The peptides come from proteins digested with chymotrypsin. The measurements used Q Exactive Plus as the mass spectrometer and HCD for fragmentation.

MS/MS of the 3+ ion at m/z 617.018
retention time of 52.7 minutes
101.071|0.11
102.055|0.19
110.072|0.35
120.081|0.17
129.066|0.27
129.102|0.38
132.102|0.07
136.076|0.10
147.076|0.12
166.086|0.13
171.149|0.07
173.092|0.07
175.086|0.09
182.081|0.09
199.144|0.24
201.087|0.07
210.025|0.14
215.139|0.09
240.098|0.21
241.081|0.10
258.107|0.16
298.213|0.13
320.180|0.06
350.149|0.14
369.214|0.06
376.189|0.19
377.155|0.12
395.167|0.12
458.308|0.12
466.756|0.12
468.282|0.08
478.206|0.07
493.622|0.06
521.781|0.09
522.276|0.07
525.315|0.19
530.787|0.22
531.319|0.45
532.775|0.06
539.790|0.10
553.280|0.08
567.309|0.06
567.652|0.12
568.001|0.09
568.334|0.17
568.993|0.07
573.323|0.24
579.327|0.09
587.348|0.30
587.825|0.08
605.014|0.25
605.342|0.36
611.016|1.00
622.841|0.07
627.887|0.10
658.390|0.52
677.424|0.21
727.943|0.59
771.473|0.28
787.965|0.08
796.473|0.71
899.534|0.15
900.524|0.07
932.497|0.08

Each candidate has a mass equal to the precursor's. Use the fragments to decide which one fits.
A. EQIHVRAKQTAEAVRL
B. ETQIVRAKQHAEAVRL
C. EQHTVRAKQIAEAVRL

Choose C, EQHTVRAKQIAEAVRL.

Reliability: 0.99
Assignments: 132.102 y1+, 458.308 y4+, 587.348 y5+, 658.390 y6+, 771.473 y7+, 899.534 y8+, 627.887 y11++, 677.424 y12++, 727.943 y13++, 796.473 y14++, 531.319 y14+++, 258.107 b2+, 395.167 b3+, 376.189 b6++, 539.790 b9++, 787.965 y14-NH3++, 240.098 b2-H2O+, 241.081 b2-NH3+, 377.155 b3-H2O+, 478.206 b4-H2O+, 932.497 b8-H2O+, 466.756 b8-H2O++, 530.787 b9-H2O++, 587.825 b10-NH3++, 622.841 b11-H2O++, 102.055 a1+, 611.016 p-H2O+++, 173.092 int(AE-CO), 201.087 int(AE), 101.071 imm(Q), 110.072 imm(H)